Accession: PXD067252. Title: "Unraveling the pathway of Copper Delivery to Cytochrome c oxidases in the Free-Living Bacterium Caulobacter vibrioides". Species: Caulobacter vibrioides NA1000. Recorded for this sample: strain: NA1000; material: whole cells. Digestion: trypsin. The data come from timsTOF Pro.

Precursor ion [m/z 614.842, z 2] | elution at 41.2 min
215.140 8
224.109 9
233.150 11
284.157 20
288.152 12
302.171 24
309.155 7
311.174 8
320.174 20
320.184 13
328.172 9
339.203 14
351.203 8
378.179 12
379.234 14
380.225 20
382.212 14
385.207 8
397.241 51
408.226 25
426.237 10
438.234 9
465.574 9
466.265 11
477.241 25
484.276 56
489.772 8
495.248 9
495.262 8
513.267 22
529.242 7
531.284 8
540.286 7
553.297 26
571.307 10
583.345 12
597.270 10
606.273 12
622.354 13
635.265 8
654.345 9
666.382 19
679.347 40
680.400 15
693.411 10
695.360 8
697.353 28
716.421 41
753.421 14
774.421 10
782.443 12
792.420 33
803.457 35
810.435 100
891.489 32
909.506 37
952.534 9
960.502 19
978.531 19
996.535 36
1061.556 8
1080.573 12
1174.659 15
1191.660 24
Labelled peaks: y2 +TL at 233.150 | y3 +S at 320.184 | y7 at 716.421 | y8 +S at 803.457 | b5 at 426.237 | b6 +S at 513.267 | b8 +PS at 697.353 | b9 +L at 810.435 | b10 +V at 909.506 | b11 +S at 996.535 | y2-H2O at 215.140 | y3-H2O at 302.171 | b4-H2O at 309.155 | b5-H2O at 408.226 | b6-H2O at 495.262 | b8-H2O at 679.347 | b9-H2O at 792.420 | b10-H2O at 891.489 | b11-H2O at 978.531 | a9 at 782.443 | int. TVSP at 385.207 | int. PSLVS at 484.276 | int. PATVSP at 553.297
Likeliest peptide: GPATVSPSLVSTL (secure, 99%)
Mods: none
Chemical formula: C54H93N13O19
Intensity explained: 54%
Backbone bonds with an ion: 6 of 12
Protein: ABC transporter, ATP-binding protein cydC (cydC, A0A0H3C4M4)
Position in protein: 520-532
Organism: Caulobacter vibrioides
Measured neutral mass: 1227.669 Da
Order not fixed by the main ion series: G1-V5, P7-S8, T12-L13